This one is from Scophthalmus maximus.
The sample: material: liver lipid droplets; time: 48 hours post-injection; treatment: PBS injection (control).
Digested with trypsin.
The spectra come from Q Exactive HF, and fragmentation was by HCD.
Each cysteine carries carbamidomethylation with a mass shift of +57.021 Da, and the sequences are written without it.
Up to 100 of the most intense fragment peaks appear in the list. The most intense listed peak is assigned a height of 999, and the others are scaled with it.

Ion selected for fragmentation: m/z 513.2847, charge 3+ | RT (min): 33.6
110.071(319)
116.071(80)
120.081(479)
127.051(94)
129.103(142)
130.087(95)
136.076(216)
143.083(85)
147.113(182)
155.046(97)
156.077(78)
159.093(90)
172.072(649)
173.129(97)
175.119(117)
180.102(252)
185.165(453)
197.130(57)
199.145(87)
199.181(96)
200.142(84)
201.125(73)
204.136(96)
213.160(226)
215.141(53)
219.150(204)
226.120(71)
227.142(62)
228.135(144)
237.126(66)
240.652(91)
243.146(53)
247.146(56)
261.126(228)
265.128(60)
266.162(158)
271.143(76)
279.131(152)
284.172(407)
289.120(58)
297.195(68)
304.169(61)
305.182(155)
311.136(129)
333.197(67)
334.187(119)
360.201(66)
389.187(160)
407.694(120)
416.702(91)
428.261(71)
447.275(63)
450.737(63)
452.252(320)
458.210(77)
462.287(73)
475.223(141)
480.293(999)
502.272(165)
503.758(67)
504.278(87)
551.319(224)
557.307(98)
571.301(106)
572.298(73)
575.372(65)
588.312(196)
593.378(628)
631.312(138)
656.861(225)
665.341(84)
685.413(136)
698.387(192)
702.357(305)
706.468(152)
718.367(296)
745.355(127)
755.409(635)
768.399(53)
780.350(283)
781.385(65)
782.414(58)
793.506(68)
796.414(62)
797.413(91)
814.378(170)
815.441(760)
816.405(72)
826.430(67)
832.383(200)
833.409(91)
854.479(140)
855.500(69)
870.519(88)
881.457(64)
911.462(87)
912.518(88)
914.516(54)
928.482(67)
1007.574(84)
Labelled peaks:
* 147.113 = y1
* 284.172 = y2
* 480.293 = y4
* 240.652 = y4^2+
* 593.378 = y5
* 297.195 = y5^2+
* 706.468 = y6
* 793.506 = y7
* 261.126 = b2
* 389.187 = b3
* 502.272 = b4
* 631.312 = b5
* 745.355 = b6
* 832.383 = b7
* 129.103 = y1-H2O
* 130.087 = y1-NH3
* 266.162 = y2-H2O
* 197.130 = b2-CH4SO
* 814.378 = b7-H2O
* 334.187 = int PVH
* 447.275 = int IPVH
* 110.071 = imm H
Putative IDs:
  LM[+15.9949]QLENSIIPVHK (99%)
Modified residues: oxidation on M2
Error: -0.7 ppm
Matched intensity: 30%
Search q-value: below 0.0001